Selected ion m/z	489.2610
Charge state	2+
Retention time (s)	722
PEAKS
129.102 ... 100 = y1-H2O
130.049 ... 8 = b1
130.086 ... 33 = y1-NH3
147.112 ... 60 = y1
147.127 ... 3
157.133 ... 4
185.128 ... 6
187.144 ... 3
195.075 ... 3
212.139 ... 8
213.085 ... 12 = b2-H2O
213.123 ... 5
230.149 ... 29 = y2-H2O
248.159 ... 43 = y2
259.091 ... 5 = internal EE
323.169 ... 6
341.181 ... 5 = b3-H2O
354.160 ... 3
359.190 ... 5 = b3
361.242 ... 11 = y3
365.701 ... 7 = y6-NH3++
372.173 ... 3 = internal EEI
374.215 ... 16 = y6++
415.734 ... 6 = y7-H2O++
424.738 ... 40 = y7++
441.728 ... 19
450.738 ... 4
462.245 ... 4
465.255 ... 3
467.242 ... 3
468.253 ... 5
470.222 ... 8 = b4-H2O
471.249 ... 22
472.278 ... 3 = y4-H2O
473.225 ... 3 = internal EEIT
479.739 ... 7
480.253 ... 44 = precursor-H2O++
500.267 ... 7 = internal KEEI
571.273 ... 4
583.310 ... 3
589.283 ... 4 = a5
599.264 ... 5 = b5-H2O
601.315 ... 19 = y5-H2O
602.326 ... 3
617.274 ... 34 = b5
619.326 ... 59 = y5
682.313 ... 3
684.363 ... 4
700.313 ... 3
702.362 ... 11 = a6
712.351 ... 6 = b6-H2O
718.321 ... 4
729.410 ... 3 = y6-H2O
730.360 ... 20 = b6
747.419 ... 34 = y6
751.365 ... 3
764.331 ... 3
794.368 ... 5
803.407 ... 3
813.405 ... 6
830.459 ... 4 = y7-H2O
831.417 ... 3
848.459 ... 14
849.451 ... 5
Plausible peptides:
  [+42.0106]-STKEEITK, 99%
Calculated mass: 976.5077 Da
Error: -0.2 ppm
Backbone bonds with an ion: 6 of 7
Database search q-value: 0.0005
Source protein: proline--tRNA ligase (pars-1, Q22620)
Residues: 2-9
Taxon: Caenorhabditis elegans
Measured neutral mass: 976.507 Da
Residues the ladder does not order: none

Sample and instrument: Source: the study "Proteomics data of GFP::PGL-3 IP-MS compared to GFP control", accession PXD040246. Origin (species): Caenorhabditis elegans. Sample conditions: material: embryos; treatment: heat stress (26 °C); extract: GFP-Trap immunoprecipitation. Protease for the digest: trypsin. The spectra come from Orbitrap Exploris 480, and fragmentation was by HCD.